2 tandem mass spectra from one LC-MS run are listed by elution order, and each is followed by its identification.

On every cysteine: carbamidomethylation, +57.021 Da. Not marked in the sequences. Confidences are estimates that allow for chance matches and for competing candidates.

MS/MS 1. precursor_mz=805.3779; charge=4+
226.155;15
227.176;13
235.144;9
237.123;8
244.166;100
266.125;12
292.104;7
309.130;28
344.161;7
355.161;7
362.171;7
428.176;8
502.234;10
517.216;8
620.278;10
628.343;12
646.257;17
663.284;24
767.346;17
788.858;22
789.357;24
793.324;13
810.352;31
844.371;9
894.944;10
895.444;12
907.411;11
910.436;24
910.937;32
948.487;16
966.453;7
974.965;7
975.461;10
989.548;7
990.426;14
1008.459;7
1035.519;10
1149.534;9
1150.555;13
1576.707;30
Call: (+43.01)-HQPQEFPTYVEPTNDEICEAFRKDPK
Reliability: fairly high, 90%
From protein: Vitamin D-binding protein (GC, P02774)
Assignments: y2 (244.166); y15++ M+1 (910.937); b6 (810.352); b2 (309.130); b5 (663.284); y15++ (910.436); b5-NH3 (646.257); y2-H2O (226.155); b6-NH3 (793.324); y9 (1150.555); b7 (907.411); int(PQEF) (502.234); y16++ M+1 (975.461); y4-H2O++ (235.144); int(PTND) (428.176); b4-NH3 (517.216); y16-NH3++ (966.453); int(PTY-H2O) (344.161); int(PQE) (355.161); b2-NH3 (292.104); y16++ (974.965); int(PTY) (362.171); b8 (1008.459)

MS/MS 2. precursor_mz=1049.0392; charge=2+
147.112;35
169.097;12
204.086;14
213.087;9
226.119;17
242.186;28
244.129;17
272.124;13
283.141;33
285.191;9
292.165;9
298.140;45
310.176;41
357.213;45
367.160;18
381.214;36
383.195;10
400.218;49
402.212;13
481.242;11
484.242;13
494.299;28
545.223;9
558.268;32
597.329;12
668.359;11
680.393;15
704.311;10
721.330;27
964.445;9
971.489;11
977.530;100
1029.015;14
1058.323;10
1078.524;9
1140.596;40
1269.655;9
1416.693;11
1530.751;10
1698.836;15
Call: (+43.01)-LKDPANFQYPAESVLAYK
Reliability: high, 99%
From protein: NAD(P)H dehydrogenase [quinone] 1 (NQO1, P15559)
Assignments: y9 (977.530); b3 (400.218); int(PAE) (298.140); y2 (310.176); y10 (1140.596); y3 (381.214); y1 (147.112); int(PAN) (283.141); int(PANFQ) (558.268); y4 (494.299); int(PANFQY) (721.330); int(KD) (244.129); y6 (680.393); b15-H2O (1698.836); int(PAESV) (484.242); int(PA) (169.097); b3-NH3 (383.195); b2 (285.191); y2-H2O (292.165); int(DP) (213.087)

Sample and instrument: Organism(s): Homo sapiens. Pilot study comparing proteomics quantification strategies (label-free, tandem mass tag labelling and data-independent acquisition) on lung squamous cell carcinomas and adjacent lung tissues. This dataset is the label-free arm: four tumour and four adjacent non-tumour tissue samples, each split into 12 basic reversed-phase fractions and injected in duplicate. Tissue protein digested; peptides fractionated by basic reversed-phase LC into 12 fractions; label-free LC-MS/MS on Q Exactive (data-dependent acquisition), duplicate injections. The sample: material: lung tissue; clinical group: adjacent non-tumor lung; method: label-free LC-MS/MS, Q Exactive, basic reversed-phase fractionation; fraction: bRPLC fraction 01. The peptides result from digestion with trypsin. For these spectra the fragmentation method was HCD.